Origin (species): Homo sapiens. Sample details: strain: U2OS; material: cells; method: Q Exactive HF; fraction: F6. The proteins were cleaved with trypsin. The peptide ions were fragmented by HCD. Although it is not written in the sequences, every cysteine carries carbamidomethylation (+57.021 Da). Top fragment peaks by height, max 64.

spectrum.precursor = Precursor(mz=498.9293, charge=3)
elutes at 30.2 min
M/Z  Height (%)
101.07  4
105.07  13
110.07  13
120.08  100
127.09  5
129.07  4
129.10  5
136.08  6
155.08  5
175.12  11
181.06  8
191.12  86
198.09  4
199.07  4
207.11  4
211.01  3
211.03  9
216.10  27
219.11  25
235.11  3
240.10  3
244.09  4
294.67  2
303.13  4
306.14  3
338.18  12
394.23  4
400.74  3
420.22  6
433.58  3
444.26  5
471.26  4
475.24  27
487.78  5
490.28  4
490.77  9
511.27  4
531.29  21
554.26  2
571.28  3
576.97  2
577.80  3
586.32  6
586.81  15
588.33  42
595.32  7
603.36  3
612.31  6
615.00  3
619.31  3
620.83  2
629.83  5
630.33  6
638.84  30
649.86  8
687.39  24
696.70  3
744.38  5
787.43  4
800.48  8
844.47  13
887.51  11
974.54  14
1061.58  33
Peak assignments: y1+ at 175.12 | y2+ at 338.18 | y3+ at 475.24 | y4+ at 588.33 | y4++ at 294.67 | y5+ at 687.39 | y6+ at 800.48 | y6++ at 400.74 | y7+ at 887.51 | y7++ at 444.26 | y8+ at 974.54 | y8++ at 487.78 | y9+ at 1061.58 | y9++ at 531.29 | y10++ at 595.32 | y11++ at 638.84 | b2+ at 219.11 | b3+ at 306.14 | y10-H2O++ at 586.32 | y10-NH3++ at 586.81 | y11-H2O++ at 629.83 | y11-NH3++ at 630.33 | a2+ at 191.12 | internal SQ-H2O at 198.09 | internal FS-CO at 207.11 | internal SQ at 216.10 | internal FS at 235.11 | internal SQS at 303.13 | Q immonium at 101.07 | H immonium at 110.07 | F immonium at 120.08 | Y immonium at 136.08
Best candidate: AFSQSSSLVLHYR
Match confidence: near certain, 99%
Modified residues: none | Chemical formula: C67H103N19O20 | Calculated monoisotopic mass: 1493.7627 Da | Intensity explained: 78% | Backbone bonds with an ion: 11 of 12 | Protein's organism: Homo sapiens